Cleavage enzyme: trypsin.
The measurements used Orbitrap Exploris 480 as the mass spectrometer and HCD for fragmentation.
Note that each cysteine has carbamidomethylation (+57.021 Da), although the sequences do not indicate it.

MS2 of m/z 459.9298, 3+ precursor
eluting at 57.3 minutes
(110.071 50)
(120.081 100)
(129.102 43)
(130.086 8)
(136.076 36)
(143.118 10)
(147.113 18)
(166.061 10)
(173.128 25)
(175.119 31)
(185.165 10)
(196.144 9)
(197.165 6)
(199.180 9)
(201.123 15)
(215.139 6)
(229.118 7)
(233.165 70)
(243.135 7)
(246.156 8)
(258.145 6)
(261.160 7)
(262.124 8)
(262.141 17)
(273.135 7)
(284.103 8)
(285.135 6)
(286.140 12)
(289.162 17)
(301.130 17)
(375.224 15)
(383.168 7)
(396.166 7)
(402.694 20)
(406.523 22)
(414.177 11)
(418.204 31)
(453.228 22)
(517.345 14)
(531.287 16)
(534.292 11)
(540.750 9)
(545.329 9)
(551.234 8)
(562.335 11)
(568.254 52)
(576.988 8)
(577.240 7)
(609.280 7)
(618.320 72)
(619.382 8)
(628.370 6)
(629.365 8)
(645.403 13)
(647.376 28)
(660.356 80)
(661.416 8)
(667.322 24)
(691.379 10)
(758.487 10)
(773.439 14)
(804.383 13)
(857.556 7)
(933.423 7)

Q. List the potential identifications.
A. KYIELISIENR [confident]

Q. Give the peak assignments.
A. 136.076 immonium Y | 175.119 y1 | 289.162 y2 | 418.204 y3 | 531.287 y4 | 534.292 b4 | 618.320 y5 | 619.382 a5 | 629.365 b5-H2O | 647.376 b5

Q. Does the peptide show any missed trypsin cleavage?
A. 1 found, after K1.

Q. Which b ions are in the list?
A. b4 and b5.

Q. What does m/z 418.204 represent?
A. The signal at m/z 418.204 is annotated y3: the last 3 residues (ENR), charge 1+.

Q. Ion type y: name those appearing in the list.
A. y1, y2, y3, y4 and y5.